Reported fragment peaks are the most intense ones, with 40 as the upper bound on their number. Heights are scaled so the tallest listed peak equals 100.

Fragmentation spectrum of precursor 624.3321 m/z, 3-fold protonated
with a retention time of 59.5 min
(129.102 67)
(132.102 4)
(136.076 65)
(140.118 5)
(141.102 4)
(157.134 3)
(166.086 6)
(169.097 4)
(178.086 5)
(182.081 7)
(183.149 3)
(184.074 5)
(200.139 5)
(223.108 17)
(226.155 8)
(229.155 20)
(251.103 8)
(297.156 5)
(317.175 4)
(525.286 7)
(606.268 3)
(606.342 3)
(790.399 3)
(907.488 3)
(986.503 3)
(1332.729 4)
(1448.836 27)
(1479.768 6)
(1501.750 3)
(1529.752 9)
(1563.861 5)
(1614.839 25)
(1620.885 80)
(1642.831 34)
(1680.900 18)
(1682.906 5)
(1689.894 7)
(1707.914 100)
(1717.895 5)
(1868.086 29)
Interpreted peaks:
* 132.102 = y1 +I
* 229.155 = y2 +P
* 1448.836 = y12
* 1563.861 = y13 +D
* 1620.885 = y14 +G
* 1707.914 = y15 +S
* 251.103 = b2 +YS
* 1529.752 = b13
* 1642.831 = b14 +L
* 1689.894 = y15-H2O
* 223.108 = a2
* 1501.750 = a13
* 1614.839 = a14
* 136.076 = immonium Y
Hits:
  YSGDYYRIQGRAVLPI, probability 90%
PTMs: none | Precursor error: +0.4 ppm | Explained intensity: 65% | Cleavages seen: 7 of 15 | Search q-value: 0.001 | Protein: Discoidin domain-containing receptor 2 (DDR2, Q16832) | Residues: 736-751 | Organism: Homo sapiens | Precursor neutral mass: 1869.974 Da

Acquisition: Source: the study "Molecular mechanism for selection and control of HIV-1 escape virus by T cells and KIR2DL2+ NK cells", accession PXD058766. Species listed for the study: Homo sapiens and Human immunodeficiency virus 1. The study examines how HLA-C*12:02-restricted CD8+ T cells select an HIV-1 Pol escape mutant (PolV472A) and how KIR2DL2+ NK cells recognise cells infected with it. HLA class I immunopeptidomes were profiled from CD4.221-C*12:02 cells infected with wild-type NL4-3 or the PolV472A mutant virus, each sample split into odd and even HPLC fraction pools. Conditions of this sample: strain: CD4.221-C*12:02; material: B lymphoblastoid cells; treatment: HIV-1 NL4-3 PolV472A infection; genotype: virus Pol V472A mutant; time: 3 days post infection; extract: HLA class I peptides (W6/32 immunoprecipitation); fraction: even fraction pool. The analysis was done without digesting the sample with a protease. Spectra from Q Exactive HF.